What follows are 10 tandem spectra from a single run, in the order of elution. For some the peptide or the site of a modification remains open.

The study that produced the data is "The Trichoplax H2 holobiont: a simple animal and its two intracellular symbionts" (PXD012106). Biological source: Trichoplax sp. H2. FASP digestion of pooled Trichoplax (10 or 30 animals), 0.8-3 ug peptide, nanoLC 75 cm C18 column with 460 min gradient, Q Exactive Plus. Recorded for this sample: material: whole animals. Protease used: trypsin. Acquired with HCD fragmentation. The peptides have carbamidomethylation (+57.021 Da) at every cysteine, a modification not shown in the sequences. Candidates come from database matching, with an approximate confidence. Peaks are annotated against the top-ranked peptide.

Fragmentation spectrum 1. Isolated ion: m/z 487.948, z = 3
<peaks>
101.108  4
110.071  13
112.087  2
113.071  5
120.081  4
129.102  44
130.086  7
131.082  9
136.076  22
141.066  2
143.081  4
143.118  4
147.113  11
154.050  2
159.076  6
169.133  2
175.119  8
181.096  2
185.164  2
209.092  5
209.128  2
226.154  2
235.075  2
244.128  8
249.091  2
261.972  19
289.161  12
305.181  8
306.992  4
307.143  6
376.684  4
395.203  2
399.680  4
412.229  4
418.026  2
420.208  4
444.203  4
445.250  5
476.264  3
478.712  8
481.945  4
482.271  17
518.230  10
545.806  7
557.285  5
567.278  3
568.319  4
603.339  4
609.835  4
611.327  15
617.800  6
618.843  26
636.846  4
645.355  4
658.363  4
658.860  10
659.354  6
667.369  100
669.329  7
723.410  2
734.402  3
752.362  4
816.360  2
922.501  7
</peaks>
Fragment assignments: 101.108 = a1, 112.087 = immonium R-NH3, 209.128 = b2-NH3, 226.154 = b2, 244.128 = y2, 412.229 = internal PTGR, 445.250 = y12³⁺, 481.945 = p-H2O³⁺, 482.271 = p-NH3³⁺, 568.319 = y10²⁺, 609.835 = y11-H2O²⁺, 611.327 = y5, 618.843 = y11²⁺, 658.363 = y12-H2O²⁺, 658.860 = y12-NH3²⁺, 667.369 = y12²⁺, 922.501 = y8
Possible identities:
* KPTGRPTIPNRPQ (good)
Modified residues: none | Monoisotopic mass: 1460.8212 Da

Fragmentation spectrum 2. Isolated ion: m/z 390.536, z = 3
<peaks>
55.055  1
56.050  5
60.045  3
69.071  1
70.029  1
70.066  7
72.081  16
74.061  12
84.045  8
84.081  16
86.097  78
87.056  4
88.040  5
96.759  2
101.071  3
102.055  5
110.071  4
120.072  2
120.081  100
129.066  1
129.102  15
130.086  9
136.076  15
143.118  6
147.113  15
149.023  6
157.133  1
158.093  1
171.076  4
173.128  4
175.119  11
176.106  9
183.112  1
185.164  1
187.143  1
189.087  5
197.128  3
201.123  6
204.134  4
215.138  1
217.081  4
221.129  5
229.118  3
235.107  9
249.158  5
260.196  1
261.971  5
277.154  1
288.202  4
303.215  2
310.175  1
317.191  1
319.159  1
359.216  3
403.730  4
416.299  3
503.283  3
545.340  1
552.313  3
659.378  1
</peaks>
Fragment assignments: 74.061 = y1²⁺, 84.045 = immonium E-H2O, 84.081 = immonium K-NH3, 86.097 = immonium L/I, 87.056 = immonium N, 88.040 = immonium D, 102.055 = immonium E, 120.081 = immonium F, 129.102 = y1-H2O, 130.086 = y1-NH3, 147.113 = y1, 189.087 = internal TD-CO, 217.081 = internal TD, 221.129 = a2, 303.215 = y2, 403.730 = y6²⁺, 416.299 = y3, 545.340 = y4, 659.378 = y5
Possible identities:
* FTDFNEIRK (fair)

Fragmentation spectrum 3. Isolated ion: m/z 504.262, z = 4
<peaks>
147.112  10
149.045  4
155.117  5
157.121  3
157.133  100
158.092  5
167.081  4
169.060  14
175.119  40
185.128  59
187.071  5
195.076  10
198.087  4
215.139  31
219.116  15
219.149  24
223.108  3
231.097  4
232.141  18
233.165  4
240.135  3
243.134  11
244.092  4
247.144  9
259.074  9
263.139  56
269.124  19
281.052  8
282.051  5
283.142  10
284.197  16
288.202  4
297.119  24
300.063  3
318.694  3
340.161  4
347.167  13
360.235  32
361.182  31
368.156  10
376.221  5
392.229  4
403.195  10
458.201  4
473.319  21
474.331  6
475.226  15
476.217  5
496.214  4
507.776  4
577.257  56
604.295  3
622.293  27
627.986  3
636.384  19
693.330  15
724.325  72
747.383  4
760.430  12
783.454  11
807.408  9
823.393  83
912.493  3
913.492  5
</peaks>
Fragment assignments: nothing assigned
Possible identities: unidentified
Seems to contain ions of: IEGVNNKNETEFYLGKR/4 at m/z 503.51, with 175.119 = y1, 243.134 = b2, 360.235 = y3, 473.319 = y4, 636.384 = y5, 783.454 = y6, 912.493 = y7

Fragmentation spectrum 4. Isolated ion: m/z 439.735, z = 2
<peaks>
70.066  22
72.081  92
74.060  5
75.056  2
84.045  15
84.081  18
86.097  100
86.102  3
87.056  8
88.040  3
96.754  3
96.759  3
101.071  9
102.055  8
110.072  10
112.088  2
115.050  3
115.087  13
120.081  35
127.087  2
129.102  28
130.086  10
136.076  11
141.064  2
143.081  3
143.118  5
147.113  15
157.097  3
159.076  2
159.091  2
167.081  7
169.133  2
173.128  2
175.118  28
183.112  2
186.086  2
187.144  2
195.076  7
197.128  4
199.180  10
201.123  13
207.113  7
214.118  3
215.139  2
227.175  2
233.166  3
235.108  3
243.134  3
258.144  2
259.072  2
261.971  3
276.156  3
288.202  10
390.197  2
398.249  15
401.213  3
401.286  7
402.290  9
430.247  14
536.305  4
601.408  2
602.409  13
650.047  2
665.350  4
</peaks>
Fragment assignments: 72.081 = immonium V, 84.045 = immonium E-H2O, 84.081 = immonium K-NH3, 86.097 = immonium L/I, 87.056 = a2, 102.055 = immonium E, 115.050 = b2, 120.081 = immonium F, 129.102 = y1-H2O, 130.086 = y1-NH3, 147.113 = y1, 157.097 = internal GV, 214.118 = b3, 215.139 = internal LE-CO, 243.134 = internal LE, 258.144 = y2-H2O, 276.156 = y2, 536.305 = y4, 665.350 = y5
Possible identities:
* GGVEFLEK (tentative)

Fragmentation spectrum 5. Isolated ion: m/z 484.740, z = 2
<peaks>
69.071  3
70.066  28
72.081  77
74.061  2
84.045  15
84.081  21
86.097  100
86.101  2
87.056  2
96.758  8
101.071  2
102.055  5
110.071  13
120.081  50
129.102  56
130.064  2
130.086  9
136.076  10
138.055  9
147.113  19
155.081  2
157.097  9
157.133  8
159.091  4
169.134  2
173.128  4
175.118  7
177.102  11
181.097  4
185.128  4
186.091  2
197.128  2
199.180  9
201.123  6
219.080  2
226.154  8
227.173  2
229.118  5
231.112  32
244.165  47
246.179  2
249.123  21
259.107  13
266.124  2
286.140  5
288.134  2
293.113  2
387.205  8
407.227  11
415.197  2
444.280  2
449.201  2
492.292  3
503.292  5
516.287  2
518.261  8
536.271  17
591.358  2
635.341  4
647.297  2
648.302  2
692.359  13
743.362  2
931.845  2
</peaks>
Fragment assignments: 70.066 = immonium P, 72.081 = immonium V, 84.045 = immonium E-H2O, 84.081 = immonium K-NH3, 102.055 = a1, 120.081 = immonium F, 129.102 = y1-H2O, 130.086 = y1-NH3, 136.076 = immonium Y, 147.113 = y1, 157.097 = internal GV, 201.123 = internal VE-CO, 226.154 = y2-H2O, 229.118 = internal VE, 244.165 = y2, 249.123 = a2, 259.107 = b2-H2O, 286.140 = internal GVE, 293.113 = internal EY, 407.227 = y3, 415.197 = b4-H2O, 449.201 = internal GVEY, 518.261 = y4-H2O, 536.271 = y4, 635.341 = y5, 692.359 = y6
Possible identities:
* EFGVEYPK (firm)
Modified residues: none | Monoisotopic mass: 967.4651 Da

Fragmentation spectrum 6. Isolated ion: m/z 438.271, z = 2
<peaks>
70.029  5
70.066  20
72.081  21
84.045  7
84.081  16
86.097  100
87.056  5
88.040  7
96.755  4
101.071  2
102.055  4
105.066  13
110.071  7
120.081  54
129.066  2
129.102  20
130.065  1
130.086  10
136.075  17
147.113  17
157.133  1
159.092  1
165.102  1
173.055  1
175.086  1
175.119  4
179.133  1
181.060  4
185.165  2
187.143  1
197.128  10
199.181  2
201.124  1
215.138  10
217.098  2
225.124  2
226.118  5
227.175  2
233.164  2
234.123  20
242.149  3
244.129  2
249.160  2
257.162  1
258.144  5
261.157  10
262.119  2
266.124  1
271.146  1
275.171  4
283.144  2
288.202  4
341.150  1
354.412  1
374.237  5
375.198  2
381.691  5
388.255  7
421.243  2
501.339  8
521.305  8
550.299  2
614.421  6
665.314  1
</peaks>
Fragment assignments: 84.045 = immonium Q-NH3, 84.081 = immonium K-NH3, 86.097 = immonium L/I, 87.056 = a1, 101.071 = immonium Q, 120.081 = immonium F, 129.102 = y1-H2O, 130.086 = y1-NH3, 147.113 = y1, 199.181 = internal LI-CO, 227.175 = internal LI, 234.123 = a2, 242.149 = internal LQ, 257.162 = y2-H2O, 258.144 = y2-NH3, 262.119 = b2, 275.171 = y2, 375.198 = b3, 388.255 = y3, 501.339 = y4, 614.421 = y5
Possible identities:
* NFLILQK (fair)

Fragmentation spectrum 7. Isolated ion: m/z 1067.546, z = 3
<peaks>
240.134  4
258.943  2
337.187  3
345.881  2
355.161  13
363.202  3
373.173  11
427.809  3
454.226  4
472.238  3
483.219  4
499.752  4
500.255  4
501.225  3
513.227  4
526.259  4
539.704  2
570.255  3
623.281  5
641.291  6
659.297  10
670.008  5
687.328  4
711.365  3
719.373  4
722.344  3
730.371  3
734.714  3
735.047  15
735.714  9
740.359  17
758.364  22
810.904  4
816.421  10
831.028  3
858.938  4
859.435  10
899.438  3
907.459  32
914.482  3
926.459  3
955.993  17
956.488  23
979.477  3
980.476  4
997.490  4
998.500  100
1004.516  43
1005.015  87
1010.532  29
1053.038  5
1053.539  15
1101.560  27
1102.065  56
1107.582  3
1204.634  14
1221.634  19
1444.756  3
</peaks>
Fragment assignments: nothing assigned
Possible identities: unidentified

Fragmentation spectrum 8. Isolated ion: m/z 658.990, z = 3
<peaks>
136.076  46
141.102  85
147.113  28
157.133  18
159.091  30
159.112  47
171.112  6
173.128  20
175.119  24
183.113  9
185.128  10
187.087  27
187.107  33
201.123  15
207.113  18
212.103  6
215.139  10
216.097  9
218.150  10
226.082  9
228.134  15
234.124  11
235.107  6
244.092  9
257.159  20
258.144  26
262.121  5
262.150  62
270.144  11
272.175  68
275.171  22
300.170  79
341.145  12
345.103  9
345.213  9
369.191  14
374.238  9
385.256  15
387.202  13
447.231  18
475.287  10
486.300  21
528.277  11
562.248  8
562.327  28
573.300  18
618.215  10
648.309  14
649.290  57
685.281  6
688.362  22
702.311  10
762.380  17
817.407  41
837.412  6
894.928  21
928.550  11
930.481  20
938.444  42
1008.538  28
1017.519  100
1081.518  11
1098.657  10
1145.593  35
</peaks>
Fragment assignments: nothing assigned
Possible identities: unidentified
Seems to contain ions of: LWSLESDTPIR/2 at m/z 658.85, with 175.119 = y1, 300.170 = b2, 385.256 = y3, 387.202 = b3, 486.300 = y4, 688.362 = y6, 817.407 = y7, 1017.519 = y9

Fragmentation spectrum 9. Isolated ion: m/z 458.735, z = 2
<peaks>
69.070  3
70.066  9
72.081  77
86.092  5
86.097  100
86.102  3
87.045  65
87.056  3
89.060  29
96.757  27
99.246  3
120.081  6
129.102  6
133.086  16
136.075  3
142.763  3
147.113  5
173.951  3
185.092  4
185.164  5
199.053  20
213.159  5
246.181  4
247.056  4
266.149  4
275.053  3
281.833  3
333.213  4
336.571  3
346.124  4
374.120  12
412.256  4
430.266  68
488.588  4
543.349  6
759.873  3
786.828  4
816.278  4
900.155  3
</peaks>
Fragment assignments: 72.081 = immonium V, 87.056 = immonium N, 120.081 = immonium F, 129.102 = y1-H2O, 147.113 = y1, 246.181 = y2, 333.213 = y3
Possible identities:
* ANHFNSVK (speculative)

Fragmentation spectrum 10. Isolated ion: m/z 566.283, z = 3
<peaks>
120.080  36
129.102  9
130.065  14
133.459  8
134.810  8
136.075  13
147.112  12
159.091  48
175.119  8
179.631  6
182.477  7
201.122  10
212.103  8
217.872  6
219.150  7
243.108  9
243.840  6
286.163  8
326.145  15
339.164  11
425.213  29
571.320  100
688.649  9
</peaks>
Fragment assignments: nothing assigned
Possible identities: no peptide assigned